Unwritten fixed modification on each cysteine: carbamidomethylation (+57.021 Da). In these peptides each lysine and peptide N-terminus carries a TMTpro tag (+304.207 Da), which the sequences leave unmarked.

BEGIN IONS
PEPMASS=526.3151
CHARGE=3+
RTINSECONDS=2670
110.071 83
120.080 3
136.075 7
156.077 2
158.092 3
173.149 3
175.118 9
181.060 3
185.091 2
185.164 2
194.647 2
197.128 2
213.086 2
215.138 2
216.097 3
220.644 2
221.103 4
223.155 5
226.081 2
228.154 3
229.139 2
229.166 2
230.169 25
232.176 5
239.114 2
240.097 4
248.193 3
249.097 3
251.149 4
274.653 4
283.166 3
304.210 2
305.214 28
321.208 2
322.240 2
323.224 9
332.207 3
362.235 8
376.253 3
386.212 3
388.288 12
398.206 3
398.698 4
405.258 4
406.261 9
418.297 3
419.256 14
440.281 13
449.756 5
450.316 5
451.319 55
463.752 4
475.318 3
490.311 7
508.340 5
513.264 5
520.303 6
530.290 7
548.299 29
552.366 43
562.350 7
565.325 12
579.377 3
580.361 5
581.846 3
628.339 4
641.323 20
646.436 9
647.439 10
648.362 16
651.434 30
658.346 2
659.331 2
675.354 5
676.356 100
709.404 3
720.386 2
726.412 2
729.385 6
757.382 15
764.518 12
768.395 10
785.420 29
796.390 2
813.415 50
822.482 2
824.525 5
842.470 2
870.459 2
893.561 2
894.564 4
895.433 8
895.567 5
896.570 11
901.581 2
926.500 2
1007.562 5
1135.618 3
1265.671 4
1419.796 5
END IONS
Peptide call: NEQHLVTK 0.99
Mods: only the fixed ones; Calculated mass: 1575.9230 Da; Matched intensity: 58%; Protein: Eukaryotic translation initiation factor 2D (Eif2d, Q61211); Location: 434-441; Species: Mus musculus
Assignments:
451.319  y1 +K
552.366  y2 +T
651.434  y3 +V
764.518  y4 +L
901.581  y5 +H
419.256  b1 +N
548.299  b2 +E
676.356  b3 +Q
813.415  b4 +H
926.500  b5 +L
463.752  b5²⁺
530.290  b2-H2O
658.346  b3-H2O
659.331  b3-NH3
796.390  b4-NH3
398.206  b4-H2O²⁺
398.698  b4-NH3²⁺
1007.562  b6-H2O
648.362  a3
785.420  a4
223.155  int HL-CO
251.149  int HL
110.071  H immonium
305.214  tag ion

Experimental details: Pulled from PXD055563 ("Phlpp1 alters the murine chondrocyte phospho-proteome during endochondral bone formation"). organism=Mus musculus. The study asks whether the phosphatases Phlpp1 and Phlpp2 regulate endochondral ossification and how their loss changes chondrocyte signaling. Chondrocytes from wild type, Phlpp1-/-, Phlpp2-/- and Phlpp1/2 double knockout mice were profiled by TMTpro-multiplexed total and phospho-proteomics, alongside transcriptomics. Experimental condition: material: chondrocytes; extract: total protein (unenriched); fraction: 03. Digested with trypsin. Spectra were acquired on Orbitrap Fusion Lumos.